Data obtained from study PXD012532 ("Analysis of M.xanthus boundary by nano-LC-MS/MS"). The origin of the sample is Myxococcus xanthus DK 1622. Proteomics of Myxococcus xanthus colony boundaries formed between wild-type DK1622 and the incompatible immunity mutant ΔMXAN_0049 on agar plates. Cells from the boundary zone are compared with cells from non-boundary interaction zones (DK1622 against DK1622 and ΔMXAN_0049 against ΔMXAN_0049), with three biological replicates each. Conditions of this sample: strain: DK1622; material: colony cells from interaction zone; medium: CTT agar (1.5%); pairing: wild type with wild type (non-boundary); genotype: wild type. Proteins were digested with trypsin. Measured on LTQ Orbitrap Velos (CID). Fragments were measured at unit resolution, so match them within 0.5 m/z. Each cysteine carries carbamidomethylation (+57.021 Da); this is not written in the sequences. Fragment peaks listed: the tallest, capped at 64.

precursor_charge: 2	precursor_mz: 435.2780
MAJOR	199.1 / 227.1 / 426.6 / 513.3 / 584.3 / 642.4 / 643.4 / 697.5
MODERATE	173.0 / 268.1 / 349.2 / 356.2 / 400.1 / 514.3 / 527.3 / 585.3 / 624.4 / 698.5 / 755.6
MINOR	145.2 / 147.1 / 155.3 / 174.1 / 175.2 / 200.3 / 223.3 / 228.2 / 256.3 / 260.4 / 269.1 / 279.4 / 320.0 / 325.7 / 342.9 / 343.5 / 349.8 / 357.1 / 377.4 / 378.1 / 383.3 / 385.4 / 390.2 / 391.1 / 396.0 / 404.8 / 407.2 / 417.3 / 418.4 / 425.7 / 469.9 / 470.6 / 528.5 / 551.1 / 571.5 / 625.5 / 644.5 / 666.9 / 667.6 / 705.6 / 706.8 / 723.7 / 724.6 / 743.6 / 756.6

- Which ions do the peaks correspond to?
  y5 (527.3), y6 +G (584.3), y7 +L (697.5), y7^2 (349.2), b2 +AT (173.0), b5 +LGG (400.1), y3-17 (356.2), b3-18 (268.1), a2 (145.2), prec-18^2 (426.6), y3-17 iso1 (357.1), y5 iso1 (528.5), y6 iso1 (585.3), y7 iso1 (698.5)

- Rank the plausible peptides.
  ATLGGPILK
Certainty: high, 99%

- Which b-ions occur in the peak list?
  b2 and b5.

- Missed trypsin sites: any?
  No, none.